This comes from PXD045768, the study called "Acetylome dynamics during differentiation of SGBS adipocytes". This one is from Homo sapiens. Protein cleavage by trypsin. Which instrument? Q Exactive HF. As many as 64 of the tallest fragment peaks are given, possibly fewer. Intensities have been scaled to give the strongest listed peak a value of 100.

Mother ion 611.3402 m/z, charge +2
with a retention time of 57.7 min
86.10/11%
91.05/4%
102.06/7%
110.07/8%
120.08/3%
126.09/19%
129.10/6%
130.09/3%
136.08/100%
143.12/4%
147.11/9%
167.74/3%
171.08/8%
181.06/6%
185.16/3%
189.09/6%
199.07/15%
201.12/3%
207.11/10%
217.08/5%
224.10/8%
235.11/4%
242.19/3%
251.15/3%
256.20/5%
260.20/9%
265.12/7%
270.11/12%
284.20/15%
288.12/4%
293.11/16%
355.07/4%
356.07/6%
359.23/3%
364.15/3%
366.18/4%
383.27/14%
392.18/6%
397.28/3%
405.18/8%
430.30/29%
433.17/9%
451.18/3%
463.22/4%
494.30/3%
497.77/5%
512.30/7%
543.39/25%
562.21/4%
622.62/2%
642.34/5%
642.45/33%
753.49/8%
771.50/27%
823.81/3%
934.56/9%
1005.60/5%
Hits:
1) ESAYEVIK(+42.01)LK: 0.99
Monoisotopic mass: 1220.6653 Da | Intensity explained: 80% | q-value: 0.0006 | Precursor neutral mass: 1220.666 Da | Residues whose order the peaks leave open: E1-S2
Matched peaks:
* 136.08 = imm(Y)
* 642.45 = y5
* 430.30 = y3
* 771.50 = y6
* 543.39 = y4
* 126.09 = imm(K(ac)-NH3)
* 284.20 = internal IK(+42.01)
* 199.07 = b2-H2O
* 383.27 = internal VIK(+42.01)
* 270.11 = b3-H2O
* 86.10 = imm(L/I)
* 207.11 = internal AY-CO
* 934.56 = y7
* 260.20 = y2
* 147.11 = y1
* 433.17 = b4-H2O
* 753.49 = y6-H2O
* 512.30 = internal EVIK(+42.01)
* 102.06 = a1
* 129.10 = y1-H2O
* 392.18 = internal YEV
* 189.09 = a2
* 217.08 = b2
* 1005.60 = y8
* 256.20 = internal IK(+42.01)-CO
* 288.12 = b3
* 143.12 = imm(K(ac))
* 235.11 = internal AY
* 463.22 = internal AYEV
* 562.21 = b5-H2O
* 451.18 = b4
* 130.09 = y1-NH3
* 494.30 = y8-H2O(2+)
* 364.15 = internal AYE
* 397.28 = internal IK(+42.01)L
* 242.19 = y2-H2O